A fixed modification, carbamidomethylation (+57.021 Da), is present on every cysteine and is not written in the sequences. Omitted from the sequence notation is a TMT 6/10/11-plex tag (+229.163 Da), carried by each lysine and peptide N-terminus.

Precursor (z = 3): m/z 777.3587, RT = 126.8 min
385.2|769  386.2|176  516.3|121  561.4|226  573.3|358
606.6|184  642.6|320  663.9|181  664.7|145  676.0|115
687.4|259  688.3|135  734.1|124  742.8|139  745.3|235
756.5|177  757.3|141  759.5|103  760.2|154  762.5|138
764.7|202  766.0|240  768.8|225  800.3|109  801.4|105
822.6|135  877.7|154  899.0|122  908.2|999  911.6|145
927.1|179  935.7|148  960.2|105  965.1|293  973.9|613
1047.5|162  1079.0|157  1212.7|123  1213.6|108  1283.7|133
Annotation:
908.2	b14(2+)
385.2	y3
973.9	b15(2+)
573.3	y5
642.6	b9(2+)
687.4	y6
766.0	b11(2+)
386.2	y3 isotope
1047.5	y9
1079.0	b17(2+)
688.3	y6 isotope
822.6	b12(2+)
1283.7	b9
1212.7	b8
899.0	b14-18(2+)
516.3	y4
800.3	y7
1213.6	b8 isotope
Best candidate: DWGSDYCVASCLNGMPLR
Est. probability: 0.90
Close rivals: none in contention
Modified residues: only the fixed ones | Molecular formula: C96[13C]4H153N26[15N]O31S3 | Theoretical neutral mass: 2329.0492 Da | Precursor error: +2.2 ppm | Bonds covered: 8 of 17 | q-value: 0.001 | Protein match: YjjI family glycine radical enzyme (PAPYR_3993, A0ABQ8UL40) | Location: 242-259 | Neutral mass: 2329.054 Da | Stretches of unproven order: D1-V8, S10-C11, P16-L17

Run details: This one is from Paratrimastix pyriformis. Sample details: material: cells; tmt channels: differential centrifugation subcellular fractions (LOPIT). Proteins were subjected to digestion with trypsin. Instrument: Orbitrap Fusion (fragmentation by CID). Fragment tolerance: 0.5 m/z.